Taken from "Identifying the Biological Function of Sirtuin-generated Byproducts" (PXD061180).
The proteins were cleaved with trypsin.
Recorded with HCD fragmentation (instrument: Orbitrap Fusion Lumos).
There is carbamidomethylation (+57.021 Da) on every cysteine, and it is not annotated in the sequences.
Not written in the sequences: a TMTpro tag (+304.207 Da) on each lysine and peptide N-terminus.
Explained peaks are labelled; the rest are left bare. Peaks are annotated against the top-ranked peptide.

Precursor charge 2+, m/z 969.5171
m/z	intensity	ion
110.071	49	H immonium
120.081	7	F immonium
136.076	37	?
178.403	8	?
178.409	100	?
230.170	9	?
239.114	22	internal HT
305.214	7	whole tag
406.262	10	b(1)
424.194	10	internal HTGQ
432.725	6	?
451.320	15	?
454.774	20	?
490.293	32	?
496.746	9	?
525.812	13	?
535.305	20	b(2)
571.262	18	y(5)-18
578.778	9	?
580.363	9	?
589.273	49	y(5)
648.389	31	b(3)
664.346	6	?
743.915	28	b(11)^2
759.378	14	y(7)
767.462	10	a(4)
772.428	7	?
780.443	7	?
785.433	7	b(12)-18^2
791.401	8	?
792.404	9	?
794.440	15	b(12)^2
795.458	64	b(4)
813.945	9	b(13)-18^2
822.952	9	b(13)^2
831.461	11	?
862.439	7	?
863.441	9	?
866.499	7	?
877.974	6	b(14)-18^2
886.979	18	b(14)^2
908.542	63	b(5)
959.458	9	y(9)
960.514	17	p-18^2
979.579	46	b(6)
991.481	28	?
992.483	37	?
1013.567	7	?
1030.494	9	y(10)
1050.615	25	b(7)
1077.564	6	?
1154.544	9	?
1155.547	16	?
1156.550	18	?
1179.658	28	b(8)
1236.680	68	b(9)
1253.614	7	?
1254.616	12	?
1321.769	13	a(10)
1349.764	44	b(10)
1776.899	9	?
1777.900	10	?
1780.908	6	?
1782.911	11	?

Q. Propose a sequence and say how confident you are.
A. TELFIAAEGIHTGQF
Confidence: 99%

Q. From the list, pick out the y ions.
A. y5, y7, y9 and y10.

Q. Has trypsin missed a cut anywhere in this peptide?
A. No missed cleavages.

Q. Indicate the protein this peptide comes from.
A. Large ribosomal subunit protein uL2 (RPL8, P62917), residues 73 to 87.

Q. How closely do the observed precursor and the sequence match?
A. A theoretical m/z of 969.5182 puts the error at -1.2 ppm.